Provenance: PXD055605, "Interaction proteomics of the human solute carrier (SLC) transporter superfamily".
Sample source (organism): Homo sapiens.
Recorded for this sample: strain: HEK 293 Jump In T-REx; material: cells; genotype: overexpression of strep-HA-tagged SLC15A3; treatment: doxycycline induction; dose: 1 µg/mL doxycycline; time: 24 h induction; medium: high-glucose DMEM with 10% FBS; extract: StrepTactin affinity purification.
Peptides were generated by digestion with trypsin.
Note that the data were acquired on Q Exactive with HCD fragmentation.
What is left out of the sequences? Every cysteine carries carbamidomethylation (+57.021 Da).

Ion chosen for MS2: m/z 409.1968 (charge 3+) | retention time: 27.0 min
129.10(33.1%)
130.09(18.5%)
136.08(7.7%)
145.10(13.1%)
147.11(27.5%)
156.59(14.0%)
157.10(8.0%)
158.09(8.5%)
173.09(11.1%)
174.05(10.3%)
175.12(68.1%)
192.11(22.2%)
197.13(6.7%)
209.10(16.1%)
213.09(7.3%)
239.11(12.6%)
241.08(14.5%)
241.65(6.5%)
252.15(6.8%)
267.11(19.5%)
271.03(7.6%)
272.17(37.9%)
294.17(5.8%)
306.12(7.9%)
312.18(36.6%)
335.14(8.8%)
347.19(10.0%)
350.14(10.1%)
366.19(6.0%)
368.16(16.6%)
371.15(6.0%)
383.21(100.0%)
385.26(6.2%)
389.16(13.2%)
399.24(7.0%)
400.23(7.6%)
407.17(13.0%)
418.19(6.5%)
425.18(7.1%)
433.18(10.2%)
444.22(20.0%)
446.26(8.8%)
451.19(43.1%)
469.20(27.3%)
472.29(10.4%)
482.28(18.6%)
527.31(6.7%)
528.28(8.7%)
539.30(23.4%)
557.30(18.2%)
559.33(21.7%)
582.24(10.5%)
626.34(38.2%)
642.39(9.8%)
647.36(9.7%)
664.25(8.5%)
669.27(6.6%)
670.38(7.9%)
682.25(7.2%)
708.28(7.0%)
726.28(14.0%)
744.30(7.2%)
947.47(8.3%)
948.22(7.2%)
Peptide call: (fo)-THTTMSGVAHR - 80%
Neutral mass: 1224.569 Da
Ions assigned:
- 129.10: int GV-CO
- 156.59: y2++
- 157.10: int GV
- 158.09: y1-NH3
- 175.12: y1
- 192.11: y3++
- 209.10: int AH
- 239.11: a2
- 241.65: y4++
- 267.11: b2
- 294.17: y2-H2O
- 312.18: y2
- 335.14: b6-H2O++
- 350.14: b3-H2O
- 366.19: y3-NH3
- 368.16: b3
- 383.21: y3
- 451.19: b4-H2O
- 469.20: b4
- 482.28: y4
- 539.30: y5
- 582.24: b5-H2O
- 626.34: y6
- 669.27: b6-H2O
- 726.28: b7-H2O
- 744.30: b7